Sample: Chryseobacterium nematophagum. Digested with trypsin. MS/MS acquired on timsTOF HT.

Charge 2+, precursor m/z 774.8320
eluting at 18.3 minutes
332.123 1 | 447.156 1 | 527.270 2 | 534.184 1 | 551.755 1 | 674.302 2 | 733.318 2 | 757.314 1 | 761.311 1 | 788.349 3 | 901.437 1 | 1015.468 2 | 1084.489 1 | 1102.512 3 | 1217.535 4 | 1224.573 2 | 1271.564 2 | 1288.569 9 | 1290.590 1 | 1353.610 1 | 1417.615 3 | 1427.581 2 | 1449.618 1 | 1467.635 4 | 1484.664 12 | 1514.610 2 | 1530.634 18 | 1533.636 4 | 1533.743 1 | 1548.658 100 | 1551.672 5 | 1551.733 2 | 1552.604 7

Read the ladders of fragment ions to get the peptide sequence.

Precursor neutral mass is 1547.649 Da (m/z 774.8320, charge state 2+).

The y series goes from the C-terminus, and its starting value is water plus a proton (19.018):
y ion 527.270: +508.252 = an unread stretch
y ion 674.302: +147.032 = M(+15.99)
y ion 788.349: +114.047 = N
y ion 901.437: +113.088 = L/I
y ion 1015.468: +114.031 = N
y ion 1102.512: +87.044 = S
y ion 1217.535: +115.023 = a gap consistent with D
y ion 1288.569: +71.034 = A
y ion 1417.615: +129.046 = E
What remains between the final y ion and the whole peptide (MH+)? 131.04 = M

Start at 1.007 (a proton) and follow the b series from the N-terminus:
b ion 332.123: +331.116 = an unread stretch
b ion 447.156: +115.033 = a gap consistent with D
b ion 534.184: +87.028 = S
b ion 761.311: +227.127 = a gap that may be A + R, or L/I + N, or Q + V (this step gives no order)

Combined: MEA[gap 115.033]SNLNM[Oxidation][gap 508.252]. These steps give only the mass of each gap. Read L as L or I.

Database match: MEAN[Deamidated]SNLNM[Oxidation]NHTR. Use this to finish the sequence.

N[Deamidated] weighs 115.027, for the gap of 115.033.
NHTR weighs 508.251, for the gap of 508.252.
The whole peptide comes to 1547.646 Da, against 1547.649 measured.

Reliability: secure, 99%
What each peak is: {"b(3)": 332.123, "b(4)": 447.156, "y(4)": 527.270, "b(5)": 534.184, "y(9)(2+)": 551.755, "y(5)": 674.302, "a(7)": 733.318, "b(7)": 761.311, "y(6)": 788.349, "y(7)": 901.437, "y(8)": 1015.468, "y(9)-H2O": 1084.489, "y(9)": 1102.512, "y(10)": 1217.535, "y(11)-CH4SO": 1224.573, "y(11)-NH3": 1271.564, "y(11)": 1288.569, "y(12)-CH4SO": 1353.610, "y(12)": 1417.615, "precursor": 1548.658}